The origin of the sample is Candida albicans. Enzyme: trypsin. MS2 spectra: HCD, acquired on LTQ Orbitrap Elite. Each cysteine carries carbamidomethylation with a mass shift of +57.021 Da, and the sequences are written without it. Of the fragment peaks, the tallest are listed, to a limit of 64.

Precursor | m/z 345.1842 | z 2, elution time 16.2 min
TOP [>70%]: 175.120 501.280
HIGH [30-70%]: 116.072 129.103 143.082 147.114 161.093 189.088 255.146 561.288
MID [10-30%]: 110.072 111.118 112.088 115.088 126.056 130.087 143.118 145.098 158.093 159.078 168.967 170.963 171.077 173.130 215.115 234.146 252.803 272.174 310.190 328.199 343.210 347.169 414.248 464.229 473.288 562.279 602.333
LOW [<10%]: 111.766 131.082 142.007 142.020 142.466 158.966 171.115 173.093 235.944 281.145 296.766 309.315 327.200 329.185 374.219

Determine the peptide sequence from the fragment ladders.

Precursor record: m/z 345.1842 | charge 2+ | neutral mass 688.354 Da.

The y series is read from the C-terminus and starts from water plus a proton (19.018):
y1 175.120: +156.102 = R
y2 272.174: +97.054 = P
y3 343.210: +71.036 = A
y4 414.248: +71.038 = A
y5 501.280: +87.032 = S
y6 602.333: +101.053 = T
From the last y ion up to MH+: 87.03 = S

The peptide STSAAPR is the match, with a theoretical mass of 688.350 Da.

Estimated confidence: 99%
Fragment matches: immonium R-NH3 112.088; y1-NH3 158.093; a2 161.093; b2-H2O 171.077; y1 175.120; b2 189.088; y2-NH3 255.146; y2 272.174; y3 343.210; y4 414.248; y5 501.280; y6 602.333